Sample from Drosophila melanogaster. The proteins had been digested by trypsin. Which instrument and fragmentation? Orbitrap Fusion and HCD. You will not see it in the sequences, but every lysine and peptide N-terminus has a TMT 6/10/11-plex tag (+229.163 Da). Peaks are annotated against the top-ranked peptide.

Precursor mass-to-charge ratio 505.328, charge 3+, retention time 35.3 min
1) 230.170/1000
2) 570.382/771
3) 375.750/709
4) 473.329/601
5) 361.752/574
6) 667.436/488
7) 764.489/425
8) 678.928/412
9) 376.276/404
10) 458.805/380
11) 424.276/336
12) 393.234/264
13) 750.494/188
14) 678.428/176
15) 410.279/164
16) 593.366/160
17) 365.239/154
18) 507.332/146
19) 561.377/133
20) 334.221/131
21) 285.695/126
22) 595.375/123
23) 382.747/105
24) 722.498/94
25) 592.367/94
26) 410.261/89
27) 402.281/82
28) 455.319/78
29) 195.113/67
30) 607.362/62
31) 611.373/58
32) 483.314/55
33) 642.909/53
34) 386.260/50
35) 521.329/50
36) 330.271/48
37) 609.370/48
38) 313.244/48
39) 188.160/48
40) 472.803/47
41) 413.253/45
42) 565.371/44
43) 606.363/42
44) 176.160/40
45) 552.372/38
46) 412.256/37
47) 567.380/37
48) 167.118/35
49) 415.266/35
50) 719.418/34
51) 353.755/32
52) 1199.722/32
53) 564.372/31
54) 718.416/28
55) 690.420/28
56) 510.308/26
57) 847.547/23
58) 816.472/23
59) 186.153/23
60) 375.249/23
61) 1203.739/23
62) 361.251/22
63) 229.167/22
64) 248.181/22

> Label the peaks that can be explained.
376.276	y1 +K
473.329	y2 +P
570.382	y3 +P
285.695	y3^2
667.436	y4 +P
334.221	y4^2
764.489	y5 +P
382.747	y5^2
561.377	y6^2 +K
393.234	b1 +Y
750.494	b2 +K
375.750	b2^2
847.547	b3 +P
424.276	b3^2
472.803	b4^2 +P
521.329	b5^2 +P
455.319	y2-H2O
552.372	y3-H2O
365.239	a1
722.498	a2
167.118	internal PP-CO
195.113	internal PP
230.170	tag ion

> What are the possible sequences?
1. YKPPPPK (confidence 99%)

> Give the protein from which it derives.
Protein ROP (Rop, Q07327), residues 18 to 24.

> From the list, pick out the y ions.
y1, y2, y3, y4, y5 and y6.

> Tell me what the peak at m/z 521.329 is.
m/z 521.329, ion b5^2, the first 5 residues (YKPPP), charge 2+.

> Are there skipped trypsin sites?
It has none.